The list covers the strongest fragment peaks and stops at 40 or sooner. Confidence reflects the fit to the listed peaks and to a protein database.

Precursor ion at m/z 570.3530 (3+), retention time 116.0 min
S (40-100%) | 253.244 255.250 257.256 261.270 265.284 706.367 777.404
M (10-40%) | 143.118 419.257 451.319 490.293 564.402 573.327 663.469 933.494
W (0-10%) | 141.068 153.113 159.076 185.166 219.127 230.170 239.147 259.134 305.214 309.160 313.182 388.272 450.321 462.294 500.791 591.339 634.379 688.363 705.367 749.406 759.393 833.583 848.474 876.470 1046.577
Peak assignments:
  706.367 b4
  777.404 b5
  564.402 y2
  933.494 b7
  451.319 y1
  419.257 b1
  663.469 y3
  573.327 b3-H2O
  490.293 b2
  876.470 b6
  591.339 b3
  749.406 a5
  848.474 a6
  305.214 cleaved tag
  759.393 b5-H2O
  462.294 a2
  1046.577 b8
  688.363 b4-H2O
  833.583 y5
Shortlist:
1) (tmtpro)-NATDAVGIVLK(tmtpro) (very high)
Calculated mass: 1708.0380 Da; Mass error: -0.5 ppm; Intensity explained: 37%; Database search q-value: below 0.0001; Neutral mass: 1708.037 Da; Order not shown by the fragments: none

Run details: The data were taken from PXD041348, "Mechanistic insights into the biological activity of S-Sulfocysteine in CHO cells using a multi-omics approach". Species of origin: Cricetulus griseus. The sample: run type: fraction series; strain: CHO-K1 GS; material: cells; extract: tryptic peptides, high pH reversed-phase fraction; fraction: fraction 3. Protease for the digest: trypsin. The mass spectrometer used for acquisition was timsTOF Pro.